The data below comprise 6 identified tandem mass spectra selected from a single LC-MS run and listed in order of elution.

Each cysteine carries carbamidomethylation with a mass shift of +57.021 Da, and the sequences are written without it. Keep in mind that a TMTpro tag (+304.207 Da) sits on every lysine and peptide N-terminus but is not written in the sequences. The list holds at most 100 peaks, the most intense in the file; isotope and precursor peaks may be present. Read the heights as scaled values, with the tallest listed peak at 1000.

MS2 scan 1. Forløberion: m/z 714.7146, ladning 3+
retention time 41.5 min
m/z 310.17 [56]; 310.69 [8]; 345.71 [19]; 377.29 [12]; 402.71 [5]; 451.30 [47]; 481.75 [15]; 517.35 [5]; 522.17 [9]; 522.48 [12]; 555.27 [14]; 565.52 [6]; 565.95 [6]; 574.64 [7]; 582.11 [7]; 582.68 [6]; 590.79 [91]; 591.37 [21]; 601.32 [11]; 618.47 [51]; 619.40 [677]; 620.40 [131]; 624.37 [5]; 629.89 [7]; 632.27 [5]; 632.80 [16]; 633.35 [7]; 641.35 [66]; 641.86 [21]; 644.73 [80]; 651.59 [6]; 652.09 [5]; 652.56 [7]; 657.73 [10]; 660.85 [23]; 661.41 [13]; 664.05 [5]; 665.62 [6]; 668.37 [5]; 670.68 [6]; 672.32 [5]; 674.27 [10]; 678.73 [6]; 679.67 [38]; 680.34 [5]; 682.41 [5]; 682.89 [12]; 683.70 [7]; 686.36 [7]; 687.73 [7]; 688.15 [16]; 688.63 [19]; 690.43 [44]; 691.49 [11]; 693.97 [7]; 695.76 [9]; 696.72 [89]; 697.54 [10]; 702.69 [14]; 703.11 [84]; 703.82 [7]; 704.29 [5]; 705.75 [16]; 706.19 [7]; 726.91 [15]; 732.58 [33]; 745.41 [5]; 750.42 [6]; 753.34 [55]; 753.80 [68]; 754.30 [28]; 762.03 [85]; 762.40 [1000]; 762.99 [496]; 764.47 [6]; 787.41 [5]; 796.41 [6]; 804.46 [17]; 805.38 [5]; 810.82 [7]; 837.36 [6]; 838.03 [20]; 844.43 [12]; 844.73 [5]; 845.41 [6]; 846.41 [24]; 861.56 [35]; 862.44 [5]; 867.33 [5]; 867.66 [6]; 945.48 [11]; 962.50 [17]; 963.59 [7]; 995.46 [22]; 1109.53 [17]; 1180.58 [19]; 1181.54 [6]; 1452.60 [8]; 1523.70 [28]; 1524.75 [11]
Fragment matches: y1 +K (451.30), y3 +PA (619.40), y3++ (310.17), y4 +A (690.43), y6 +GN (861.56), b7 (995.46), b9++ +NA (590.79), b10++ +T (641.35), b13 +GNA (1523.70), b13++ (762.40), b15++ +PA (846.41), b11-H2O++ (660.85), b13-H2O++ (753.34), y3 isotope (620.40), y4 isotope (691.49), y6 isotope (862.44), b13 isotope (1524.75)
Plausible peptides: {"TSTDSAQNATGNAPAK": 0.99}
Monoisotopic mass: 2141.1210 Da | Cleavages seen: 6 of 15 | Precursor neutral mass: 2141.122 Da

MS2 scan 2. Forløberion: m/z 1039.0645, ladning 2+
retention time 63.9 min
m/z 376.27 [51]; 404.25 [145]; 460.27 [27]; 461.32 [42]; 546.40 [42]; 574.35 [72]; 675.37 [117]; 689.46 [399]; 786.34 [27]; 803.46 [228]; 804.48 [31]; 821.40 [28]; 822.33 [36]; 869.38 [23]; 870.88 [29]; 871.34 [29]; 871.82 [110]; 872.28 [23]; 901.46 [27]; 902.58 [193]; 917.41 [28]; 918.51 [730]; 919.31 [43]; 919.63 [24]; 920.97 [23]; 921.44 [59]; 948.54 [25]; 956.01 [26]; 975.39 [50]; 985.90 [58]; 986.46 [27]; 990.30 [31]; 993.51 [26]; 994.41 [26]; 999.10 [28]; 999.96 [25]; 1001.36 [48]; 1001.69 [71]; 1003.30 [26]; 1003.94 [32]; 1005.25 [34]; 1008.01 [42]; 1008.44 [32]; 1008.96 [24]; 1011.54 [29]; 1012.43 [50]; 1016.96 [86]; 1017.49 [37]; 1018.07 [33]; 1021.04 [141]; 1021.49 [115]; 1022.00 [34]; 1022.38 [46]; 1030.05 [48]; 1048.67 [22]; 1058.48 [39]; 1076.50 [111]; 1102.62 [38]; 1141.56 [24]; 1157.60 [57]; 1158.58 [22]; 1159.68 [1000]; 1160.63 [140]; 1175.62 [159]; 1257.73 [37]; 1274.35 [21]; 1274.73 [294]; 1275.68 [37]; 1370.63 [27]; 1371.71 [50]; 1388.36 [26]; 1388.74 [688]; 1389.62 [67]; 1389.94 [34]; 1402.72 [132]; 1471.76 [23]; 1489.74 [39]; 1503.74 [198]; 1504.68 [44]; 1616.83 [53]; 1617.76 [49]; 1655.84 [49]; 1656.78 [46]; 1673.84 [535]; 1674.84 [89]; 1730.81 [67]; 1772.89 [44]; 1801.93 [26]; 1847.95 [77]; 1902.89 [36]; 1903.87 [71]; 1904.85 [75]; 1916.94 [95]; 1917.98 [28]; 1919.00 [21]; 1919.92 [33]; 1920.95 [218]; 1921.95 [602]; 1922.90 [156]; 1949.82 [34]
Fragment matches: y4 (460.27), y6 +SQ (675.37), y8 +VQ (902.58), y9 +V (1001.69), y10 +T (1102.62), y11 +G (1159.68), y13 +ND (1388.74), y14 +D (1503.74), y15 +L (1616.83), y16 +G (1673.84), b1 +V (404.25), b2 +G (461.32), b3 +L (574.35), b4 +D (689.46), b6 +ND (918.51), b7 +G (975.39), b8 +T (1076.50), b9 +V (1175.62), b11 +VQ (1402.72), b12 +S (1489.74), b14 +QI (1730.81), b15 +A (1801.93), b16 +T (1902.89), y11-H2O (1141.56), y13-H2O (1370.63), y13-NH3 (1371.71), y16-H2O (1655.84), b6-NH3 (901.46), b8-H2O (1058.48), b9-H2O (1157.60), b12-H2O (1471.76), a1 (376.27), a3 (546.40), y7 or b5 (803.46), b10 or y12 (1274.73), prec-H2O++ (1030.05), b6 isotope (919.31), y11 isotope (1160.63), y13 isotope (1389.62), y14 isotope (1504.68), y16 isotope (1674.84)
Plausible peptides: {"VGLDNDGTVVQSQIATR": 0.99}
Monoisotopic mass: 2076.1136 Da | Cleavages seen: 14 of 16 | Precursor neutral mass: 2076.114 Da

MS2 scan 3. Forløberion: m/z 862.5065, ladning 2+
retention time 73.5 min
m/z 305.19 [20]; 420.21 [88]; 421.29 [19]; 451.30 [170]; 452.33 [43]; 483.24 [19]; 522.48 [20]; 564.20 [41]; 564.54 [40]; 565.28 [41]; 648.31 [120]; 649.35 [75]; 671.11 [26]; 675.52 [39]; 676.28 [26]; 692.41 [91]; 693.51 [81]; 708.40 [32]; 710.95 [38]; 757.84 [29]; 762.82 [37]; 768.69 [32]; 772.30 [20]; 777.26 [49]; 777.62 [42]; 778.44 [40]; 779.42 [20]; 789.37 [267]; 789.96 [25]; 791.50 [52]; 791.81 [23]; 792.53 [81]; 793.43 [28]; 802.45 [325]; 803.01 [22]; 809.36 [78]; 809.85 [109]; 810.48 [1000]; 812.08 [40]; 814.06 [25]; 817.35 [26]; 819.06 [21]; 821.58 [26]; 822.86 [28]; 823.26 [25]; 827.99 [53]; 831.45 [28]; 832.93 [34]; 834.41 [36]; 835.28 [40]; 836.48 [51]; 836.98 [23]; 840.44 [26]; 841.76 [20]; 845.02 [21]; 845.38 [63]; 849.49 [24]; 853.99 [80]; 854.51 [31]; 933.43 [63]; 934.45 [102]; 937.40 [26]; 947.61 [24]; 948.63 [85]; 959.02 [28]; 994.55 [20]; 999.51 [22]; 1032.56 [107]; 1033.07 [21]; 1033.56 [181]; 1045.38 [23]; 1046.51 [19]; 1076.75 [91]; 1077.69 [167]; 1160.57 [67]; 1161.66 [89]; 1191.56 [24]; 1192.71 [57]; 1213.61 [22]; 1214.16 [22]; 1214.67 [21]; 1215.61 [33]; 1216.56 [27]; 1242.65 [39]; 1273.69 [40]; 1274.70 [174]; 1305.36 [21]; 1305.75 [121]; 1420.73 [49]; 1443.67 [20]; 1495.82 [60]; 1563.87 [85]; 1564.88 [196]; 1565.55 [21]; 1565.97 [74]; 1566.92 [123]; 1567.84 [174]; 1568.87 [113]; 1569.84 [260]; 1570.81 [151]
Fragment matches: y1 +K (451.30), y3 +QL (692.41), y4 +V (791.50), y6 +GV (947.61), y7 +E (1076.75), b1 +D (420.21), b3 +LD (648.31), b5 +EG (834.41), b6 +V (933.43), b7 +V (1032.56), b8 +Q (1160.57), b9 +L (1273.69), b1 isotope (421.29), y1 isotope (452.33)
Plausible peptides: {"DLDEGVVQLK": 0.90}
Monoisotopic mass: 1723.0013 Da | Cleavages seen: 8 of 9 | Precursor neutral mass: 1722.998 Da

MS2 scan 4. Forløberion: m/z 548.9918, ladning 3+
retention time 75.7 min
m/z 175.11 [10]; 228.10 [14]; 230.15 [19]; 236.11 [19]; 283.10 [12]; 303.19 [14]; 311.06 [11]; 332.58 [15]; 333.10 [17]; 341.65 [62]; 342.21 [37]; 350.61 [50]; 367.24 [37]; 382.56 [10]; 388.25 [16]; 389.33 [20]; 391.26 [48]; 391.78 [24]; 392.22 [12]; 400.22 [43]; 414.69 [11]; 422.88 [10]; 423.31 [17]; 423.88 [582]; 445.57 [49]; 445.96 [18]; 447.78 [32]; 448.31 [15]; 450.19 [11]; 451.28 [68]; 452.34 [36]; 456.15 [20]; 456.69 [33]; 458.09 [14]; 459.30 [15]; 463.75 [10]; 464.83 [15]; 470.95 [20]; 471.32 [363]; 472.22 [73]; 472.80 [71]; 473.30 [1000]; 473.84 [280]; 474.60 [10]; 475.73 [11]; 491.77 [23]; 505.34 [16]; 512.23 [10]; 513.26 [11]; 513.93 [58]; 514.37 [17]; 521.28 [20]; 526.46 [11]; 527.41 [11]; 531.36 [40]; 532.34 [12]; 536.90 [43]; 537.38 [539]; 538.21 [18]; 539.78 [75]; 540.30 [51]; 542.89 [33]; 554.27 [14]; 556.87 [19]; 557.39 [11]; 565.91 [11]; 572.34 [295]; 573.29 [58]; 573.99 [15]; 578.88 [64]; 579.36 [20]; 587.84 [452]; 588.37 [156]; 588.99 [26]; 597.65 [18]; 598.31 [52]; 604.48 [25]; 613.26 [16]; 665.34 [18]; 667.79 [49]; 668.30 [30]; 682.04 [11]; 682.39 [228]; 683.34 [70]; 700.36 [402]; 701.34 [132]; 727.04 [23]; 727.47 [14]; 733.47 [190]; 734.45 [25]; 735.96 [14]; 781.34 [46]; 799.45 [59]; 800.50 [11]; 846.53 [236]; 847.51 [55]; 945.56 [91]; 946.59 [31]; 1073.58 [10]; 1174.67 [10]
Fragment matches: y4 (471.32), y5 +T (572.34), y6 +Q (700.36), y6++ (350.61), y7 +V (799.45), y7++ (400.22), y8++ +L (456.69), b3 +SLV (604.48), b4 +E (733.47), b5 +L (846.53), b5++ (423.88), b6 +V (945.56), b6++ (473.30), b7++ +Q (537.38), b8++ +T (587.84), y6-H2O (682.39), y6-H2O++ (341.65), y7-H2O++ (391.26), y8-H2O++ (447.78), b8-H2O++ (578.88), b11-H2O++ (727.04), y4 isotope (472.22), y5 isotope (573.29), y6 isotope (701.34), b4 isotope (734.45), y7 isotope (800.50), b5 isotope (847.51), b6 isotope (946.59)
Plausible peptides: {"SLVELVQTPAQR": 0.99}
Monoisotopic mass: 1643.9531 Da | Cleavages seen: 6 of 11 | Precursor neutral mass: 1643.954 Da

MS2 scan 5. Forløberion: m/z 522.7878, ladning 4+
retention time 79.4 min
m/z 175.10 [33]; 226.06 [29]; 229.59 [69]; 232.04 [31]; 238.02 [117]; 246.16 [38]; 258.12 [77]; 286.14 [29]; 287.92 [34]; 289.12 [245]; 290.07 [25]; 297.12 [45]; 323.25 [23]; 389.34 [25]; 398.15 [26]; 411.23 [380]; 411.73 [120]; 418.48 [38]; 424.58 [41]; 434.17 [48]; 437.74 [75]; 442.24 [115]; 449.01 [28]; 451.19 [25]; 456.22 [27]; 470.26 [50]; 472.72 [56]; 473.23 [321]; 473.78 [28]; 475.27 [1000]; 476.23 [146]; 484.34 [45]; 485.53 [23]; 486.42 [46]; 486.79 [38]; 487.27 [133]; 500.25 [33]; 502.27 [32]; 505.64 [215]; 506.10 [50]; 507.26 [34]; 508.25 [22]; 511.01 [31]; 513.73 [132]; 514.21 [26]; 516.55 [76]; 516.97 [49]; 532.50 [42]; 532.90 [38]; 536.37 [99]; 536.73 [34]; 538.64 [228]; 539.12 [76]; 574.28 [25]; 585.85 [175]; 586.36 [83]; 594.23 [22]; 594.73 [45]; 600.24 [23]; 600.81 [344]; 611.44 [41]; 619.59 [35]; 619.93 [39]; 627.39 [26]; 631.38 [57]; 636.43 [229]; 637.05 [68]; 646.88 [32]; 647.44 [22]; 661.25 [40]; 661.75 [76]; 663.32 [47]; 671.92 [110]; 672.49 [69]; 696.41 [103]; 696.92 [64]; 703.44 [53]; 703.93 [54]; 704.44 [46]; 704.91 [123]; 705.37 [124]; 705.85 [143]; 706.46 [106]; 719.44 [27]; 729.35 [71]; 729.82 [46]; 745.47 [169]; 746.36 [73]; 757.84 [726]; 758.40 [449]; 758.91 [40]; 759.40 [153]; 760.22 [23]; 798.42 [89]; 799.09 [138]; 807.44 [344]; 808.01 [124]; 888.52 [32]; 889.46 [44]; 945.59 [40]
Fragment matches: y1 +R (175.10), y3 +GG (289.12), y4 +W (475.27), y5 +V (574.28), y6 +G (631.38), b1 +E (434.17), b5++ (487.27), b6++ +V (536.37), b7++ +V (585.85), b8++ +T (636.43), b9++ +A (671.92), b11++ +DG (757.84), b12++ +V (807.44), b12-H2O++ (798.42), y4 isotope (476.23)
Plausible peptides: {"EWRPVVVTADGVWGGR": 0.99}
Monoisotopic mass: 2087.1237 Da | Cleavages seen: 11 of 15 | Precursor neutral mass: 2087.122 Da

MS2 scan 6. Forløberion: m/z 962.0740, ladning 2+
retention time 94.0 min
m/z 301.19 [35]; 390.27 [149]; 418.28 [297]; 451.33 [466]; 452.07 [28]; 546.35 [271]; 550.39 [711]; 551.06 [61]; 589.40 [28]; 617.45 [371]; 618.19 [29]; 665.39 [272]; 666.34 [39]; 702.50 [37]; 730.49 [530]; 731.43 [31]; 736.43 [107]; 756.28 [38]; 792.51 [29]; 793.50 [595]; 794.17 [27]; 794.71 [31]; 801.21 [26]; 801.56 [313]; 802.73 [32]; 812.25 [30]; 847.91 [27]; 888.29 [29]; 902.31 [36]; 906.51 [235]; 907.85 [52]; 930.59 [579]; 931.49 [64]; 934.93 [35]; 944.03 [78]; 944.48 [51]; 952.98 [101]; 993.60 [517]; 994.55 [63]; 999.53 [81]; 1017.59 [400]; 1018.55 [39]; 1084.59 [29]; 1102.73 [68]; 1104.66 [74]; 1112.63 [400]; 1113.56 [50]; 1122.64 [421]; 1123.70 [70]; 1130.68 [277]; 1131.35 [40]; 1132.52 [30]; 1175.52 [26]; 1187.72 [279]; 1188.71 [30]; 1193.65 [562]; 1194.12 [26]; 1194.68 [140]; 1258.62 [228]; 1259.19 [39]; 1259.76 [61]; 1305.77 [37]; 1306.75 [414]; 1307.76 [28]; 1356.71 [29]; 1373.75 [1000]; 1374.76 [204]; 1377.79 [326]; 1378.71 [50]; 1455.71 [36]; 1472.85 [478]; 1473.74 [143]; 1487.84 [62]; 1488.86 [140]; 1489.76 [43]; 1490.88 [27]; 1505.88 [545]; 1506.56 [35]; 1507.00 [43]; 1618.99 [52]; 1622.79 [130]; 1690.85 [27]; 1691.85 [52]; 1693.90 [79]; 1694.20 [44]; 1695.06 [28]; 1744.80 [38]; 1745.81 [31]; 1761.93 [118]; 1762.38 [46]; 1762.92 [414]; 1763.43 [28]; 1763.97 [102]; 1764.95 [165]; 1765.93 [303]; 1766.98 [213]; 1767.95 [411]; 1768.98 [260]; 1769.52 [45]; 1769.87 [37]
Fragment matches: y1 +K (451.33), y2 +V (550.39), y3 +D (665.39), y4 +A (736.43), y5 +G (793.50), y6 +L (906.51), y7 +S (993.60), y8 +E (1122.64), y9 +A (1193.65), y10 +L (1306.75), y11 +A (1377.79), y12 +Q (1505.88), b1 +I (418.28), b2 +Q (546.35), b3 +A (617.45), b4 +L (730.49), b5 +A (801.56), b6 +E (930.59), b7 +S (1017.59), b8 +L (1130.68), b9 +G (1187.72), b10 +A (1258.62), b11 +D (1373.75), b12 +V (1472.85), y8-H2O (1104.66), y12-H2O (1487.84), y12-NH3 (1488.86), b7-H2O (999.53), b8-H2O (1112.63), b11-NH3 (1356.71), b12-NH3 (1455.71), a1 (390.27), a3 (589.40), a4 (702.50), a8 (1102.73), prec-H2O++ (952.98), y3 isotope (666.34), b4 isotope (731.43), b5 isotope (802.73), b6 isotope (931.49), y7 isotope (994.55), b7 isotope (1018.55), y8 isotope (1123.70), b9 isotope (1188.71), y10 isotope (1307.76), b11 isotope (1374.76), y11 isotope (1378.71), b12 isotope (1473.74), y12-NH3 isotope (1489.76)
Plausible peptides: {"IQALAESLGADVK": 0.99}
Monoisotopic mass: 1922.1334 Da | Cleavages seen: 12 of 12 | Precursor neutral mass: 1922.133 Da

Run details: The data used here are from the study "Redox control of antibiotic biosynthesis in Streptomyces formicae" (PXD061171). The sample material stems from Streptomyces formicae. Sample conditions: material: whole-cell biomass; medium: SFM agar; time: 5 days growth. Digestion enzyme: trypsin. The fragmentation method was CID, and the measurements were made on Orbitrap Eclipse. Fragment tolerance: 0.5 m/z.